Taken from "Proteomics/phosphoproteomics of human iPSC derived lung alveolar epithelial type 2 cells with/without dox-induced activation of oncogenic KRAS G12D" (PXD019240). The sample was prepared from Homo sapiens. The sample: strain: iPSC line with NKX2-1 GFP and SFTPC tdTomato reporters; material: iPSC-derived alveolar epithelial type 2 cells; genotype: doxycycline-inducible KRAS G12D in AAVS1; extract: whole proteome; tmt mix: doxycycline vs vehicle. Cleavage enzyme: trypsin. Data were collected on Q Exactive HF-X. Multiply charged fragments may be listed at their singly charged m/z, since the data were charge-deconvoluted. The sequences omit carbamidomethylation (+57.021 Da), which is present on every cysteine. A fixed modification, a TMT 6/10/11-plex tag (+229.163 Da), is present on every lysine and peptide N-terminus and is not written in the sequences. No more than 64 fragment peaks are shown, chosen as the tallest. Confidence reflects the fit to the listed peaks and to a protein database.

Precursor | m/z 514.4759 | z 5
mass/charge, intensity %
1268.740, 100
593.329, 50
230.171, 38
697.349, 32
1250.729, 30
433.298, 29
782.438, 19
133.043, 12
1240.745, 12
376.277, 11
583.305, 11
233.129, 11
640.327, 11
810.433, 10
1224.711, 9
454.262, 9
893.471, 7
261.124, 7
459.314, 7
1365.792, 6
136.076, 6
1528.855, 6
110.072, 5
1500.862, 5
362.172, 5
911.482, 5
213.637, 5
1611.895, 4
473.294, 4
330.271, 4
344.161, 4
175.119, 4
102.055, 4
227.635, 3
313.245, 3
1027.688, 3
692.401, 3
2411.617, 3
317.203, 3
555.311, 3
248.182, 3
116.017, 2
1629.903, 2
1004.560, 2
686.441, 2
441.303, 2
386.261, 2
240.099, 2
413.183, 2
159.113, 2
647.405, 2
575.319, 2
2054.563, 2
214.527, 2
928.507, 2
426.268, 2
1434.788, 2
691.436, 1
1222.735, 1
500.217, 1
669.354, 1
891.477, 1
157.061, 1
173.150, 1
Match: SHEGGITKPYTCSVCGK
Confidence: confident, 99%
Molecular formula: C102[13C]12H185N26[15N]3O33S2
Explained intensity: 87%
Bonds covered: 15 of 16
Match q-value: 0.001
Protein's organism: Homo sapiens
Fragment matches:
mz,ion
376.28,y1
433.30,y2
593.33,y3
692.40,y4
317.20,b1
454.26,b2
227.64,b2 2+
583.31,b3
640.33,b4
697.35,b5
810.43,b6
911.48,b7
1268.74,b8
1365.79,b9
1528.86,b10
1629.90,b11
575.32,y3-H2O
893.47,b7-H2O
1250.73,b8-H2O
1611.90,b11-H2O
426.27,a2
555.31,a3
669.35,a5
782.44,a6
1240.75,a8
1500.86,a10
233.13,int. PY-CO
261.12,int. PY
344.16,int. PYT-H2O
362.17,int. PYT
441.30,int. TK-H2O
459.31,int. TK
102.06,immonium E
110.07,immonium H
133.04,immonium C(cam)
136.08,immonium Y
230.17,intact tag